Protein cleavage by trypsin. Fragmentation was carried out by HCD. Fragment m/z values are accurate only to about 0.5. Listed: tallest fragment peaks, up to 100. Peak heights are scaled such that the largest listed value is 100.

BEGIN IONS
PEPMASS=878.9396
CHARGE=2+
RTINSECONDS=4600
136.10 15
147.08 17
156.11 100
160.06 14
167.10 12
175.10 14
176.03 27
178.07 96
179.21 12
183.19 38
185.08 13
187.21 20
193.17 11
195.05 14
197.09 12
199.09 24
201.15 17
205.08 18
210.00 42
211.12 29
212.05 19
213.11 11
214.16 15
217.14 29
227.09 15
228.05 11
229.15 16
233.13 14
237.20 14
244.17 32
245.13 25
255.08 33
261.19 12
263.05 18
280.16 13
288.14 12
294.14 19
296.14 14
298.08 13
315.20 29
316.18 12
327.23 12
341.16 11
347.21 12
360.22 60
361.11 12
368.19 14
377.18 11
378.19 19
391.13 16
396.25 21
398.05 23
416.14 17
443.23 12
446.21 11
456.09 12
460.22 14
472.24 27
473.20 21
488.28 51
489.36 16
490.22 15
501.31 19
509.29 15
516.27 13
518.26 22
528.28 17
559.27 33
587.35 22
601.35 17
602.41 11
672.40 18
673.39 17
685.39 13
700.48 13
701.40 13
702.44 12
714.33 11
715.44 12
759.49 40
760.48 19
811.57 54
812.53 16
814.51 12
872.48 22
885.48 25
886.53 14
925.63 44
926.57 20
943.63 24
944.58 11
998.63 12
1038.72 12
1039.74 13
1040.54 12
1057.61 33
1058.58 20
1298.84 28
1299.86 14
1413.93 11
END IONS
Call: LPFDQVNAISISGC[Carbamidomethyl]VH [confident]
Mods: carbamidomethylation on C14
Formula: C77H121N21O24S
Theoretical neutral mass: 1755.8614 Da
Precursor error: +1.8 ppm
Backbone bonds with an ion: 10 of 15
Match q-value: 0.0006
Measured neutral mass: 1755.865 Da
Peptide ends: one end was not made by the enzyme
Order taken from the database: L1-Q5, G13-C14
Ions assigned:
156.11  y1
183.19  a2
193.17  b2-H2O
237.20  y2-H2O
255.08  y2
472.24  y4
559.27  y5
601.35  b5
672.40  y6
700.48  b6
759.49  y7
760.48  y7 iso1
814.51  b7
872.48  y8
885.48  b8
886.53  b8 iso1
943.63  y9
944.58  y9 iso1
998.63  b9
1057.61  y10
1058.58  y10 iso1